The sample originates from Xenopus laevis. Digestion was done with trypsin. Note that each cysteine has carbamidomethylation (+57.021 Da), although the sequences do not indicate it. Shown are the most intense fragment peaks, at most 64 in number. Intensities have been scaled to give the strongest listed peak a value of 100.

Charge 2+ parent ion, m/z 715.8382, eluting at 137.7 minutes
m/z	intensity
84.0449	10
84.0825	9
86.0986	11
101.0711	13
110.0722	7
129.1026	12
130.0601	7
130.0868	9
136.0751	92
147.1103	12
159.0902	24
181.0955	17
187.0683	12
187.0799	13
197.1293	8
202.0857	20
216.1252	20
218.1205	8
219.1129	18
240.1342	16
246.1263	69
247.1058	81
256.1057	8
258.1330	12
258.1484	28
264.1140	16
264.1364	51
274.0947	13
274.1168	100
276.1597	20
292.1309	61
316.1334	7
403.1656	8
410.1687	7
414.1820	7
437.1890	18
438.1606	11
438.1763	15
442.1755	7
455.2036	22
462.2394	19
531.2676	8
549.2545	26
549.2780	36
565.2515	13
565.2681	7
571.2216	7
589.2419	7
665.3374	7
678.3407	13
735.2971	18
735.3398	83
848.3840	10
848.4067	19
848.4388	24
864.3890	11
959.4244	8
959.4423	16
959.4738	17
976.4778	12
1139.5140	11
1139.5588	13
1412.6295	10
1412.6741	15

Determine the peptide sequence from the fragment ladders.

The precursor m/z of 715.8382 at charge 2+ translates to a neutral mass of 1429.662 Da.

y series read C-terminus first; origin at water plus a proton (19.018):
y1 147.1103: +128.0925 = K
y2 276.1597: +129.0494 = E
y3 462.2394: +186.0797 = W
y4 549.2780: +87.0386 = S
y ion 735.3398: +186.0618 = a gap (could be W, or A + D, or E + G, in either order)
y ion 848.4067: +113.0669 = L/I
y ion 976.4778: +128.0711 = Q
y ion 1139.5588: +163.0810 = Y
From the end of the y ladder to the whole peptide (MH+): 291.11 = a gap (could be Q + Y, in either order)

b series from the N-terminal end, starting value H+ (1.007):
b2 292.1309: +291.1236 = a gap (could be Q + Y, in either order)
b3 455.2036: +163.0727 = Y

Result: [291.1236]YQL[186.0618]SWEK, incomplete where a mass is shown. L = Leu or Ile.

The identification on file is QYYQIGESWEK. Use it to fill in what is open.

Gap 291.1236 -> QY (291.122)
Gap 186.0618 -> GE (186.064)
Whole peptide: calculated 1429.651 Da, measured 1429.662.

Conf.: secure, 99%
Fragment matches: 147.11 [y1], 276.16 [y2], 462.24 [y3], 549.28 [y4], 735.34 [y6], 848.41 [y7], 976.48 [y8], 1139.56 [y9], 292.13 [b2], 455.20 [b3], 129.10 [y1-H2O], 130.09 [y1-NH3], 258.15 [y2-H2O], 531.27 [y4-H2O], 959.44 [y8-NH3], 274.12 [b2-H2O], 437.19 [b3-H2O], 438.16 [b3-NH3], 565.25 [b4-H2O], 678.34 [b5-H2O], 864.39 [b7-H2O], 101.07 [a1], 264.14 [a2], 316.13 [internal-WE], 403.17 [internal-ESW], 84.04 [imm E-H2O], 84.08 [imm K-NH3], 86.10 [imm L/I], 136.08 [imm Y], 159.09 [imm W]